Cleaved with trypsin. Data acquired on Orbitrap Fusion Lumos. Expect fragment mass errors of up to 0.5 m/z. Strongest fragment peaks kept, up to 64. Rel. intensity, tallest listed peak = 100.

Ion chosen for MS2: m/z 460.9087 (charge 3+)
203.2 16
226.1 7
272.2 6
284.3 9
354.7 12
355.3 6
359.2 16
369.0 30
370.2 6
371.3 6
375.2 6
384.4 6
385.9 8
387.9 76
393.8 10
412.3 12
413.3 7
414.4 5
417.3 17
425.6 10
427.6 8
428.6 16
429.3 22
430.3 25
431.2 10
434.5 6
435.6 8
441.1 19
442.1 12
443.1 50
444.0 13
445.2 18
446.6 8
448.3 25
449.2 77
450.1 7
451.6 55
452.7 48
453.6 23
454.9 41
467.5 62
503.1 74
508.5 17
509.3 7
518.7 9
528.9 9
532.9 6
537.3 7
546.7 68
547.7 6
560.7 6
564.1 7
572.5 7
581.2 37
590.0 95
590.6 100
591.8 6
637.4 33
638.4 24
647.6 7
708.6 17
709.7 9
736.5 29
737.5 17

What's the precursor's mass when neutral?
Evaluating 3 × (m/z − 1.00728) gives 1379.704 Da.

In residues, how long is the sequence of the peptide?
Its length is 14 residues.

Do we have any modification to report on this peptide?
Modifications to report: none.

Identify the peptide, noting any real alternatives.
SDSSAPQPPAKPAK - high

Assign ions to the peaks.
y12²⁺: 590.0
y10²⁺: 503.1
y11²⁺: 546.7
y9²⁺: 467.5
y4: 443.1
b5: 448.3
b5-H2O: 430.3
y7: 708.6
b2: 203.2
y4+i: 444.0
y7²⁺: 354.7
b5-H2O+i: 431.2
y12³⁺: 393.8
y7+i: 709.7
b8²⁺: 385.9
y13²⁺: 647.6
b9²⁺: 434.5
b3-H2O: 272.2